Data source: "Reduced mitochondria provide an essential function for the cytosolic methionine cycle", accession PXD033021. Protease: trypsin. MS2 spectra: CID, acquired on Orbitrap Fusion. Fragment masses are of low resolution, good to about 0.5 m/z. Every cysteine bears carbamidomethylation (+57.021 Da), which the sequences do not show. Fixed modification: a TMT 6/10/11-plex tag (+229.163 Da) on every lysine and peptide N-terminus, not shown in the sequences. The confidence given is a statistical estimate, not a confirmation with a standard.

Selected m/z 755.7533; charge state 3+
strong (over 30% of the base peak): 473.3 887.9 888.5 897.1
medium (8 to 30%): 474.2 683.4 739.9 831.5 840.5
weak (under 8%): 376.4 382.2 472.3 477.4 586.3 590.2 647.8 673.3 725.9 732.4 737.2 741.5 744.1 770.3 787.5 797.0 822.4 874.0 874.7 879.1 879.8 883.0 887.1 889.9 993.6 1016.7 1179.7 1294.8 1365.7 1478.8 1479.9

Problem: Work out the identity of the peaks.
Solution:
376.4	y_1 +K
473.3	y_2 +P
673.3	y_4 +SI
787.5	y_5 +N
732.4	b_4
993.6	b_7 +GGF
1179.7	b_8 +W
590.2	b_8^2
647.8	b_9^2 +D
1365.7	b_10 +A
683.4	b_10^2
1478.8	b_11 +I
739.9	b_11^2
797.0	b_12^2 +N
840.5	b_13^2 +S
897.1	b_14^2 +I
887.9	b_14-H2O^2
831.5	y_13^2 or b_13-H2O^2
474.2	y_2 iso1
1479.9	b_11 iso1

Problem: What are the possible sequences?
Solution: INFQGGFWDAINSIPK
ID confidence: 99%
Next best: none close

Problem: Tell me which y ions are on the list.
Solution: y1, y2, y4 and y5.